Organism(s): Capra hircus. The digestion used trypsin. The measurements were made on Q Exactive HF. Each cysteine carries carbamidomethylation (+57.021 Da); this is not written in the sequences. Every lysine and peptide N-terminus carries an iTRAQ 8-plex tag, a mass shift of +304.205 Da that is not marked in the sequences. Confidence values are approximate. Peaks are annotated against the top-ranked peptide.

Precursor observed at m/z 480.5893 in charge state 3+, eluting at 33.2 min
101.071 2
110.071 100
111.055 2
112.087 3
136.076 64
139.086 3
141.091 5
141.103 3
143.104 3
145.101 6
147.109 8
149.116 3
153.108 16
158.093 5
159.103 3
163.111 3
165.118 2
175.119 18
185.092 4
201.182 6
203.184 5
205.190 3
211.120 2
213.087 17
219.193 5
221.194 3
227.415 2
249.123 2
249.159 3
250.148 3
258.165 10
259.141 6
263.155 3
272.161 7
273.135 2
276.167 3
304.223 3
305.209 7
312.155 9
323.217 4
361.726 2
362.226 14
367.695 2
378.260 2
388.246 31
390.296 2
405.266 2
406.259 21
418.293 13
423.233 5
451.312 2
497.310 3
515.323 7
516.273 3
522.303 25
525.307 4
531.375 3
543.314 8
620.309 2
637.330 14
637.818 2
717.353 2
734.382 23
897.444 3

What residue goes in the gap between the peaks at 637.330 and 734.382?
Observed difference: 97.052. Matching residue: proline (P). Residue mass: 97.053.

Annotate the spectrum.
y1 +R at 175.119, y2 +T at 276.167, y3 +F at 423.233, y4 +V at 522.303, y5 +D at 637.330, y6 +P at 734.382, y6^2+ at 367.695, y7 +Y at 897.444, b1 +T at 406.259, b2 +H at 543.314, b2^2+ at 272.161, y1-NH3 at 158.093, y2-NH3 at 259.141, y5-NH3 at 620.309, y6-NH3 at 717.353, b2-H2O at 525.307, b2-H2O^2+ at 263.155, a1 at 378.260, a2 at 515.323, internal PD-CO at 185.092, internal PD at 213.087, internal FT at 249.123, internal PDV at 312.155, immonium H at 110.071, immonium R-NH3 at 112.087, immonium Y at 136.076

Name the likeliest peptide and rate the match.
{"THYPDVFTR": "near certain, 99%"}